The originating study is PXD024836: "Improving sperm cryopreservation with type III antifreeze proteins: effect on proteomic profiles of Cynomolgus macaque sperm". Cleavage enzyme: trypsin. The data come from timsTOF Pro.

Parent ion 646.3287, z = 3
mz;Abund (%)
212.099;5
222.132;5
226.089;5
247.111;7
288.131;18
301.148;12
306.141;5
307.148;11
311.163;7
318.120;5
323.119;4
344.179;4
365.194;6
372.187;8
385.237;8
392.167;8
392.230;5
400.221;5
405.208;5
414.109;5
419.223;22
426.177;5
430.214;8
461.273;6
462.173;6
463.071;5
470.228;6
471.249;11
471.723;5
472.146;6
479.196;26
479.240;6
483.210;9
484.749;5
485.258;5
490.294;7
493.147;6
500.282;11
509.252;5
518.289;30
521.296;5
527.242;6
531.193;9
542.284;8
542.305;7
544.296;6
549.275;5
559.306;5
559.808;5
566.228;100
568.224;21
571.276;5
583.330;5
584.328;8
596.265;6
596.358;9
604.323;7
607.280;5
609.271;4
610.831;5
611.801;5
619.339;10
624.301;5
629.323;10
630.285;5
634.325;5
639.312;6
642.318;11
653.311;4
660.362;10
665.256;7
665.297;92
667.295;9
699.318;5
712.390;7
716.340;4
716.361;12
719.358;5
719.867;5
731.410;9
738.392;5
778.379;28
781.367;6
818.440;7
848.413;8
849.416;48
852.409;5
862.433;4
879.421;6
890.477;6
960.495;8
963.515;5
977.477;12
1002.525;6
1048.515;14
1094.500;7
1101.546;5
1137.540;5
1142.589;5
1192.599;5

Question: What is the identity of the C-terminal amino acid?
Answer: R, arginine.

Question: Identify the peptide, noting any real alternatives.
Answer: GTFLVTQAAAQALVSSGC[Carbamidomethyl]R
Posterior probability: 0.99

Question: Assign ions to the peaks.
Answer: y3 +GC[Carbamidomethyl]R = 392.167, y4 +S = 479.196, y5 +S = 566.228, y6 +V = 665.297, y7 +L = 778.379, y8 +A = 849.416, y9 +Q = 977.477, y10 +A = 1048.515, b3 +GTF = 306.141, b4 +L = 419.223, b5 +V = 518.289, b6 +T = 619.339, b8 +QA = 818.440, b10 +AA = 960.495, y2-NH3 = 318.120, y4-NH3 = 462.173, y11-H2O = 1101.546, b3-H2O = 288.131, b5-H2O = 500.282, b12-NH3 = 1142.589, a5 = 490.294, int. TQA = 301.148, int. TQAA = 372.187, int. TFLV = 461.273

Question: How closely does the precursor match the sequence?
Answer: The mass error is -10.0 ppm, as the calculated m/z is 646.3352.

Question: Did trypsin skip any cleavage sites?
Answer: Missed sites: 0.

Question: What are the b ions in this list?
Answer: b3, b4, b5, b6, b8 and b10.

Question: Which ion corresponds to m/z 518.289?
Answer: The m/z 518.289 peak is b5, meaning the first 5 residues (GTFLV), charge 1+.